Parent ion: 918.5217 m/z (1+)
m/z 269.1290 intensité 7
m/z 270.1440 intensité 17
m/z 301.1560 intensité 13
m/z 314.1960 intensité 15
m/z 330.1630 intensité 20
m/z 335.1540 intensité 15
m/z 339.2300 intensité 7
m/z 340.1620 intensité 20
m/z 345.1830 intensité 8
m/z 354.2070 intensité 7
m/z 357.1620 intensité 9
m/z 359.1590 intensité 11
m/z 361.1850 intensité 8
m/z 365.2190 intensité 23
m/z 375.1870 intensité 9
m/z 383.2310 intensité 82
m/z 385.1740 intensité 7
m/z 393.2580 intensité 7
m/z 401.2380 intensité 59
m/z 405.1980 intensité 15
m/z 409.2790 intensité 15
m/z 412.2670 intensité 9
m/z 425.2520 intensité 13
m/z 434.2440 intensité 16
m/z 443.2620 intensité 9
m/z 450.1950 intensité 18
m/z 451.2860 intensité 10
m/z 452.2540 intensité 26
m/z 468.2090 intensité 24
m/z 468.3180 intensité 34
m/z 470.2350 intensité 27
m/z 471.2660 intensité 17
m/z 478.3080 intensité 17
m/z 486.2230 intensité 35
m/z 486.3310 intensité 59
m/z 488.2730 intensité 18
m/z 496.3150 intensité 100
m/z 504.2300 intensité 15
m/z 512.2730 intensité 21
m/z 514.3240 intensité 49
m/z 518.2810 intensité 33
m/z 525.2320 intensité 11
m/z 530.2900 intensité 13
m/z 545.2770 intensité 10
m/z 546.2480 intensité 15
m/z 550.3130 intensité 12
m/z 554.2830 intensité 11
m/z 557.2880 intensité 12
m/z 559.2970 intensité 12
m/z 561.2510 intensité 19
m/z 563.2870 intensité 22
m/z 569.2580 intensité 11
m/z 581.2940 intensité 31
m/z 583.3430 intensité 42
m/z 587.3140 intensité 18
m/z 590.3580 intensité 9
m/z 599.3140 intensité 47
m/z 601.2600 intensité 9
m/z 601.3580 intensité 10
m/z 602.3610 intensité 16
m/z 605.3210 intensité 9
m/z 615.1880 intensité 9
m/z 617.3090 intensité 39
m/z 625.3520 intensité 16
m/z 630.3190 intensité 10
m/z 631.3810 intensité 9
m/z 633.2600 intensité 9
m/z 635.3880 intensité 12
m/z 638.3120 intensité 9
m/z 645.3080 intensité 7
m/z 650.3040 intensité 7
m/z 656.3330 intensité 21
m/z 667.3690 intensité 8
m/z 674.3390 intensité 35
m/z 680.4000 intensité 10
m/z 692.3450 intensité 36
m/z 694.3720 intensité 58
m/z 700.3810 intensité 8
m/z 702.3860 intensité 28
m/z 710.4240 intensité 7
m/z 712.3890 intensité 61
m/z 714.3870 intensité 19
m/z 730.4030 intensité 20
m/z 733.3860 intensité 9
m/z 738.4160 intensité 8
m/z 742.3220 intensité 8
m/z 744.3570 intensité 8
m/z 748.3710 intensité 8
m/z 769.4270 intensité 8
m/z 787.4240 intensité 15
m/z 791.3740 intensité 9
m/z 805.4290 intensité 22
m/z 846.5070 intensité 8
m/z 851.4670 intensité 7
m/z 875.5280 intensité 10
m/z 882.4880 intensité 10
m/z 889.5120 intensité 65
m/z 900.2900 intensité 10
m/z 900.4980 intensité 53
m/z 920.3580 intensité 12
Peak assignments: int(ISE) 330.1630 | int(SSIS) 375.1870 | b4-H2O 383.2310 | b4 401.2380 | y4 405.1980 | a5 486.3310 | b5-H2O 496.3150 | b5 514.3240 | y5 518.2810 | b6-H2O 583.3430 | y6-H2O 587.3140 | b6 601.3580 | y6 605.3210 | y7-H2O 674.3390 | y7 692.3450 | b7-H2O 712.3890 | b7 730.4030 | b8-H2O 769.4270 | b8 787.4240 | y8 805.4290 | precursor-H2O 900.4980
Match: ILSSISEGL
Confidence in the match: 0.95
Elemental formula: C40H71N9O15; Calculated monoisotopic mass: 917.5070 Da; Share of listed intensity explained: 38%; Bond coverage: 8 of 8; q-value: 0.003; From protein: Exportin-7 (XPO7, Q9UIA9); Residues: 916-924

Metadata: The sample material stems from Homo sapiens. Conditions of this sample: material: pancreatic islets; clinical group: non-diabetic donor; treatment: none (untreated); extract: HLA class I-bound peptides (W6/32 immunoprecipitation). The peptides were measured without protease digestion. Spectra were acquired on timsTOF SCP.